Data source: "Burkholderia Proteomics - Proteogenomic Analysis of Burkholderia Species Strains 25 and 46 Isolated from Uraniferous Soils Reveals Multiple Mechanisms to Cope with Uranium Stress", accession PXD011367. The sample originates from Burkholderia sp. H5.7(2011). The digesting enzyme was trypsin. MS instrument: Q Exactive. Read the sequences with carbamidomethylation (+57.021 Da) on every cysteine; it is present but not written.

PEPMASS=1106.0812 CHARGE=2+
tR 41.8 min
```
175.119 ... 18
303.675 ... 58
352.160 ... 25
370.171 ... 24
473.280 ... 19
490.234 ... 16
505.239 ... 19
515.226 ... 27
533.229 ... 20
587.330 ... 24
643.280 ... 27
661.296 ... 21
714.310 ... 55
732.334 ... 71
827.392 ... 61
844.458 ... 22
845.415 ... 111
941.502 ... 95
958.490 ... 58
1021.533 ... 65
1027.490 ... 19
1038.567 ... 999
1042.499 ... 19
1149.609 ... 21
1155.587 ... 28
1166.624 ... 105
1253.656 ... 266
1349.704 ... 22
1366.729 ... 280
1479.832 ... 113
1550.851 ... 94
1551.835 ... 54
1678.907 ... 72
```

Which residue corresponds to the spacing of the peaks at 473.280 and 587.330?
Peak-to-peak difference 114.050; matches asparagine (N), residue mass 114.043.

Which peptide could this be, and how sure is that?
GGGPTYQAILSQPPGTVNGQIR
Estimated confidence: 0.99

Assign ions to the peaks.
1038.567 = y10; 1366.729 = y13; 1253.656 = y12; 1479.832 = y14; 845.415 = b9; 1166.624 = y11; 941.502 = y9; 1550.851 = y15; 1678.907 = y16; 732.334 = b8; 1021.533 = y10-NH3; 827.392 = b9-H2O; 958.490 = b10; 714.310 = b8-H2O; 1155.587 = b12-H2O; 643.280 = b7-H2O; 515.226 = b6-H2O; 352.160 = b5-H2O; 370.171 = b5; 587.330 = y5; 844.458 = y8; 1349.704 = b14-H2O; 1149.609 = y11-NH3; 661.296 = b7; 533.229 = b6; 473.280 = y4; 505.239 = a6; 175.119 = y1

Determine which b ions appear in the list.
b5, b6, b7, b8, b9 and b10.

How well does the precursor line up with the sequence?
Theoretical m/z = 1106.0795, thus error = +1.6 ppm.

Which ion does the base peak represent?
The m/z 1038.567 peak is y10, meaning the last 10 residues (PPGTVNGQIR), charge 1+.

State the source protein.
Phosphoenolpyruvate carboxylase (ppc, A0AA88Z659, Burkholderia cepacia), residues 703 to 724 (other genes whose proteins hold it: 1).